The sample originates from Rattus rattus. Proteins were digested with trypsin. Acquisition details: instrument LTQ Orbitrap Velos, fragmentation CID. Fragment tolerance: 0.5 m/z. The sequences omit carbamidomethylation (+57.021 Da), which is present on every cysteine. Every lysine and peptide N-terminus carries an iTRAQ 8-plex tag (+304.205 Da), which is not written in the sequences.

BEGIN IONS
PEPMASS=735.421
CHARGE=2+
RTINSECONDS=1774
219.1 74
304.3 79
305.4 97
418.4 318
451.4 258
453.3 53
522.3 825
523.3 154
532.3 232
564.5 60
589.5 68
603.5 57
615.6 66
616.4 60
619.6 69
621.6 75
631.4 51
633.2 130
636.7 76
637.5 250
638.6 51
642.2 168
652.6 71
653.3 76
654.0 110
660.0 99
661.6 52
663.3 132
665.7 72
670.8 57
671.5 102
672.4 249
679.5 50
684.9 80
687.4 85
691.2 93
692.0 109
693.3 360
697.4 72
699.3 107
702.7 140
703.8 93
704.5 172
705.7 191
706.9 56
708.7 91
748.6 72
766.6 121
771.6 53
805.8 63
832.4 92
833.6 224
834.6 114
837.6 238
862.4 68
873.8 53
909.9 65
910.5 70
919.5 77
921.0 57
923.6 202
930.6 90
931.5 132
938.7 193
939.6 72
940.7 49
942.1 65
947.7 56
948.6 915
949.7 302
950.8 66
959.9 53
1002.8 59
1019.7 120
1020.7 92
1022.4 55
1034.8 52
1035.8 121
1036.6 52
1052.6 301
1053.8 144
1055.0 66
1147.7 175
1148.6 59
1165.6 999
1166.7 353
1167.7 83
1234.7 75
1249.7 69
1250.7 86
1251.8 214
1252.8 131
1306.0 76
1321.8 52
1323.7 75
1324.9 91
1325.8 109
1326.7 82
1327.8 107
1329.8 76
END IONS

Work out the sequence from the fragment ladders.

For precursor m/z 735.421 and charge 2+: neutral mass 1468.827 Da.

From a start of water plus a proton (19.018), the y ions read from the C-terminal end:
y1 451.4: +432.4 = K(+304.21)
y2 522.3: +70.9 = A
y3 637.5: +115.2 = D
y4 766.6: +129.1 = E
y5 837.6: +71.0 = A
y6 938.7: +101.1 = T
y7 1052.6: +113.9 = N
Gap between the last y ion and the whole peptide (MH+): 417.2 = L/I with the terminal +304.21

b ions: N-terminus first, starting mass one proton (1.007):
b1 418.4: +417.4 = L/I with the terminal +304.21
b2 532.3: +113.9 = N
b4 704.5: +172.2 = maybe A + T, or D + G; order not shown
b5 833.6: +129.1 = E
b6 948.6: +115.0 = D
b7 1019.7: +71.1 = A
From: last b ion; to: whole peptide (MH+ - H2O); difference: 432.1 = K(+304.21)

The matched sequence, LNTAEDAK, has a theoretical mass of 1468.835 Da. Caveat: nothing in these steps tells L from I.

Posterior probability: 99%
Peaks accounted for: {"451.4": "y1", "522.3": "y2", "637.5": "y3", "766.6": "y4", "837.6": "y5", "938.7": "y6", "1052.6": "y7", "418.4": "b1", "532.3": "b2", "704.5": "b4", "833.6": "b5", "948.6": "b6", "1019.7": "b7", "748.6": "y4-H2O", "615.6": "b3-H2O", "687.4": "b4-NH3", "930.6": "b6-H2O", "931.5": "b6-NH3", "523.3": "y2+i", "638.6": "y3+i", "834.6": "b5+i", "939.6": "y6+i", "949.7": "b6+i", "1020.7": "b7+i", "1053.8": "y7+i"}